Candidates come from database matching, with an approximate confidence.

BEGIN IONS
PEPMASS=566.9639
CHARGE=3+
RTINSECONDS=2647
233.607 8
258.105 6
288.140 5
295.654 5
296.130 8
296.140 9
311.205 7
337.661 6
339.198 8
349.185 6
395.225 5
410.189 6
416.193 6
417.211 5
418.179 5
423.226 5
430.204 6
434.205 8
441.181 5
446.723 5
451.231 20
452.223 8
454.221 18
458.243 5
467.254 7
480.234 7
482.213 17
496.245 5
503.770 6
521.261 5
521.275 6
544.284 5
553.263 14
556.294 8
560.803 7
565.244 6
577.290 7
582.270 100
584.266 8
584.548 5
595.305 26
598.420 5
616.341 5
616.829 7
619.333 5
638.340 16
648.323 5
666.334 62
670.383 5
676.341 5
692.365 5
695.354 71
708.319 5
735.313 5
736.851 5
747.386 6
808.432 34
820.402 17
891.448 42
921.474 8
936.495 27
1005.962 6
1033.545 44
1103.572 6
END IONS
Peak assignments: 451.231 (y(3)), 582.270 (y(4)), 695.354 (y(5)), 808.432 (y(6)), 936.495 (y(8)), 1033.545 (y(9)), 296.140 (b(3)), 482.213 (b(4)), 595.305 (b(5)), 666.334 (b(6)), 820.402 (b(8)), 891.448 (b(9)), 434.205 (y(3)-NH3), 565.244 (y(4)-NH3), 544.284 (y(10)-NH3^2+), 577.290 (b(5)-H2O), 648.323 (b(6)-H2O), 454.221 (a(4)), 638.340 (a(6))
Sequences that fit:
- THGWLAPGAILMFER [0.99]
Cleavages seen: 10 of 14; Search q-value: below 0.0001; Protein match: Methyltransferase (CCNA_00227, A0A0H3C429); Position in protein: 142-156; Measured neutral mass: 1697.870 Da; Order not fixed by the main ion series: T1-G3, F13-R15

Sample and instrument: organism=Caulobacter vibrioides NA1000. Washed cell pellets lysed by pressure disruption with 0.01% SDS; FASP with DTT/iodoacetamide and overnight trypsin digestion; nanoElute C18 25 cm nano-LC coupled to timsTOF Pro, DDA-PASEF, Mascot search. Recorded for this sample: strain: NA1000; material: whole cells. Digest: trypsin. The measurements were made on timsTOF Pro.